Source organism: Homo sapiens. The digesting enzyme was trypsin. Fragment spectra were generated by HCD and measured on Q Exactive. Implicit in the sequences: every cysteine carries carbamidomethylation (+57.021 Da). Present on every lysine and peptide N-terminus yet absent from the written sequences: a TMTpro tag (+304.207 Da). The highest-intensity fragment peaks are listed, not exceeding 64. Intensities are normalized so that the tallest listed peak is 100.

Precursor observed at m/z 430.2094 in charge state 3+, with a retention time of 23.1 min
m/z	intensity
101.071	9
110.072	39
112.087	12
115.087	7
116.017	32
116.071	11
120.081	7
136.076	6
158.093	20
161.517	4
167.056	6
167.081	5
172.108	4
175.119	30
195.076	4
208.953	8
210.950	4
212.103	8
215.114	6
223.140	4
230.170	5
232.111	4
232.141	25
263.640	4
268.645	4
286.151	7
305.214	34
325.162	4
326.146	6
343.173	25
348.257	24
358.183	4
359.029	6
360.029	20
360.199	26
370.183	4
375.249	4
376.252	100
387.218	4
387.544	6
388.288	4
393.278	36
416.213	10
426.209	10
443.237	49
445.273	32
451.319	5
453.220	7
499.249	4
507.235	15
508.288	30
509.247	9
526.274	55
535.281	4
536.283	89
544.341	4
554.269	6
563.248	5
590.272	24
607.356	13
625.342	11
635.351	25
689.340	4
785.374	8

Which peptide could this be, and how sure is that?
ACVM[Oxidation]M[Oxidation]QGR
Match confidence: very high, 99%
Competing matches: none close

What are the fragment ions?
imm Q (101.071), imm R-NH3 (112.087), y1-NH3 (158.093), y1 (175.119), y2-NH3 (215.114), y2 (232.141), whole tag (305.214), y3-NH3 (343.173), a1 (348.257), y3 (360.199), b1 (376.252), y4-CH4SO (443.237), y4 (507.235), a2 (508.288), b2 (536.283), y5-CH4SO (590.272), a3 (607.356), b3 (635.351), y6-CH4SO (689.340)

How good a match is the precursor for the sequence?
Against the calculated m/z of 430.2092, the error is +0.4 ppm.